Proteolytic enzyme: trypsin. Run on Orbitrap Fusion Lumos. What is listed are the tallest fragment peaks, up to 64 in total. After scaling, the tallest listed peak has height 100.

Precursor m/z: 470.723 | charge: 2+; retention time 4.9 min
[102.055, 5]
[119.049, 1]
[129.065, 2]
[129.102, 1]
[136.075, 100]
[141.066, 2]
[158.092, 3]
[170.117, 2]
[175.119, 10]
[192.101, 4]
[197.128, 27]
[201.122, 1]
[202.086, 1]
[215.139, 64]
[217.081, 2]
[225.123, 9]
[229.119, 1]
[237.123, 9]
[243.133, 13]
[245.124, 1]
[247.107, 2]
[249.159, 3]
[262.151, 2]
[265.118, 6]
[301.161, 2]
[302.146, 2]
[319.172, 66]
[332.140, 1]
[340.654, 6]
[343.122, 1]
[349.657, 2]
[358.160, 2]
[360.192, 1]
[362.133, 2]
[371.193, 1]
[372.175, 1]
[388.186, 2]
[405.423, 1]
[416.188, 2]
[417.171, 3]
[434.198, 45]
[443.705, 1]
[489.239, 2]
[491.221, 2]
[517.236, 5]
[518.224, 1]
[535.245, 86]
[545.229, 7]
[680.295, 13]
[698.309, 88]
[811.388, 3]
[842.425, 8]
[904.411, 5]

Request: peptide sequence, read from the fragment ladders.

Precursor (2+) at m/z 470.723: neutral mass 939.431 Da.

In the y series, reading runs from the C-terminus and begins at water plus a proton (19.018):
y1 175.119: +156.101 = R
y2 262.151: +87.032 = S
y3 319.172: +57.021 = G
y4 434.198: +115.026 = D
y5 535.245: +101.047 = T
y6 698.309: +163.064 = Y
y7 811.388: +113.079 = L/I
Delta mass, final y ion to intact peptide (MH+): 129.05 = E

Answer: the peptide is ELYTDGSR, with calculated mass 939.430 Da. The mass differences alone cannot distinguish L from I.

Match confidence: confident
Fragment annotation: a1 (102.055), imm Y (136.075), y1-NH3 (158.092), y1 (175.119), a2 (215.139), int. TD (217.081), b2-H2O (225.123), int. YT-CO (237.123), b2 (243.133), y2-NH3 (245.124), int. YT-H2O (247.107), y2 (262.151), int. YT (265.118), y3-H2O (301.161), y3-NH3 (302.146), y3 (319.172), y6-H2O 2+ (340.654), y6 2+ (349.657), b3-H2O (388.186), y4-H2O (416.188), y4-NH3 (417.171), y4 (434.198), y5-H2O (517.236), y5-NH3 (518.224), y5 (535.245), y6-H2O (680.295), y6 (698.309), y7 (811.388)